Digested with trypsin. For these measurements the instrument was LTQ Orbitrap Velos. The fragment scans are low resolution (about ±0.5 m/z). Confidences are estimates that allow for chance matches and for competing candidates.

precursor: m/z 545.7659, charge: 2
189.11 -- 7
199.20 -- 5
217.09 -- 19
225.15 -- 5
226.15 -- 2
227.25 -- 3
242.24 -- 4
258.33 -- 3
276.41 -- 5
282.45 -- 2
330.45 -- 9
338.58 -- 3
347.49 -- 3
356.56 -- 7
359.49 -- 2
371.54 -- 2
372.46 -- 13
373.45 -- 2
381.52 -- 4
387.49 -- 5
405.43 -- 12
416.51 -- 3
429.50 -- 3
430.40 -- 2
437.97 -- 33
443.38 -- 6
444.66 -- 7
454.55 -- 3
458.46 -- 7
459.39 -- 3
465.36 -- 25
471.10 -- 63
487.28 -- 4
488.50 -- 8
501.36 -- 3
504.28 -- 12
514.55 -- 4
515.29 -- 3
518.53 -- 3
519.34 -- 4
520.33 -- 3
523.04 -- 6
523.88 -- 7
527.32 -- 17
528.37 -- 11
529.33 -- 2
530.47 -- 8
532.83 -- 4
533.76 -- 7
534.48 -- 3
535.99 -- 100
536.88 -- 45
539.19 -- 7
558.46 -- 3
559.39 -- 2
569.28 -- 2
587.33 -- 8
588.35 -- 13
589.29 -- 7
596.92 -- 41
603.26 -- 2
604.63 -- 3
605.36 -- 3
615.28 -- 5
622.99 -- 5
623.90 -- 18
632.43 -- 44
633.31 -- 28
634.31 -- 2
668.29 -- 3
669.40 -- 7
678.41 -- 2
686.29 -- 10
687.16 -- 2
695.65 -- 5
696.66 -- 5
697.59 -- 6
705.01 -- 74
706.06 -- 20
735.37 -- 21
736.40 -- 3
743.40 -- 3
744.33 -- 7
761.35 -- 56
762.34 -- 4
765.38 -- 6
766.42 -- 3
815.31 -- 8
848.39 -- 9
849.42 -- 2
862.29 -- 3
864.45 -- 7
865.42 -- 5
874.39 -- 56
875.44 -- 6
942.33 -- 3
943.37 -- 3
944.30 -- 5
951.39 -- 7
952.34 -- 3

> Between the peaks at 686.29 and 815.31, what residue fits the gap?
The observed gap, 129.02, agrees with the residue mass of glutamate (E), 129.04.

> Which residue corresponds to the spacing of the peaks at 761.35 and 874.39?
Subtraction gives 113.04, which matches the residue mass of leucine or isoleucine (L/I) (113.08).

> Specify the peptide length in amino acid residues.
The peptide has 9 residues.

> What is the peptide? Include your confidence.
{"SEIQEVEEK": "99%"}

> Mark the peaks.
504.28,y4
633.31,y5
761.35,y6
874.39,y7
437.97,y7++
217.09,b2
587.33,b5
686.29,b6
815.31,b7
487.28,y4-NH3
615.28,y5-H2O
743.40,y6-H2O
744.33,y6-NH3
569.28,b5-H2O
668.29,b6-H2O
669.40,b6-NH3
189.11,a2
634.31,y5 M+1
687.16,b6 M+1
762.34,y6 M+1
875.44,y7 M+1